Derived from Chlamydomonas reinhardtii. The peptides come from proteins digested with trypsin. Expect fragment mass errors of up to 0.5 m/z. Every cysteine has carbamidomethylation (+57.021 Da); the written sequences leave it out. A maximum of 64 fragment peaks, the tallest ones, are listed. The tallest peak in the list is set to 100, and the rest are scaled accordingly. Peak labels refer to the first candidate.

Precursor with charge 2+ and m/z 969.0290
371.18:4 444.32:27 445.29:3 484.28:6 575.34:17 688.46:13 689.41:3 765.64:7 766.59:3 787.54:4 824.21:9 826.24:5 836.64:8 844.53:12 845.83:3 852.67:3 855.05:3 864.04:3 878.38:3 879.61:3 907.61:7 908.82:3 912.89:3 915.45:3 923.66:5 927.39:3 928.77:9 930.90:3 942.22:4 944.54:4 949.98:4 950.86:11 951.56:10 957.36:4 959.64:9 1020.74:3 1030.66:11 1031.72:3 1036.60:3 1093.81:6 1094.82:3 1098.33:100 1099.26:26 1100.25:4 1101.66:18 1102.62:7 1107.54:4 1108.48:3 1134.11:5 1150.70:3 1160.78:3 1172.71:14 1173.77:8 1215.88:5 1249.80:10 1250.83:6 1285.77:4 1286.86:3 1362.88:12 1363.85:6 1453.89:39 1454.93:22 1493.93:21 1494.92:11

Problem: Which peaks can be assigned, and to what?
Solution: y4 at 444.32, y5 +M at 575.34, y6 +L at 688.46, y7 +V at 787.54, y8 +G at 844.53, y9 +D at 959.64, y10 +A at 1030.66, y11 +A at 1101.66, y12 +A at 1172.71, y13 +L at 1285.77, y15 +PA at 1453.89, b3 +LQE at 371.18, b4 +L at 484.28, b7 +PAL at 765.64, b8 +A at 836.64, b9 +A at 907.61, b11 +AD at 1093.81, b12 +G at 1150.70, b13 +V at 1249.80, b14 +L at 1362.88, b15 +M at 1493.93, a9 at 879.61, y4 M+1 at 445.29, y6 M+1 at 689.41, b7 M+1 at 766.59, y10 M+1 at 1031.72, b11 M+1 at 1094.82, y11 M+1 at 1102.62, y12 M+1 at 1173.77, b13 M+1 at 1250.83, y13 M+1 at 1286.86, b14 M+1 at 1363.85, y15 M+1 at 1454.93, b15 M+1 at 1494.92

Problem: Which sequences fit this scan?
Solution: LQELPALAAADGVLMPATR - 99%

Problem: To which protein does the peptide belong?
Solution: HotDog ACOT-type domain-containing protein (CHLRE_01g037350v5, A0A2K3E750), residues 353 to 371.

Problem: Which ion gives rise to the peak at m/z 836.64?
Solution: The ion at m/z 836.64 is b8, corresponding to the first 8 residues (LQELPALA), charge 1+.

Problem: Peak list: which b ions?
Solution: b3, b4, b7, b8, b9, b11, b12, b13, b14 and b15.

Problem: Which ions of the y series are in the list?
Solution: y4, y5, y6, y7, y8, y9, y10, y11, y12, y13 and y15.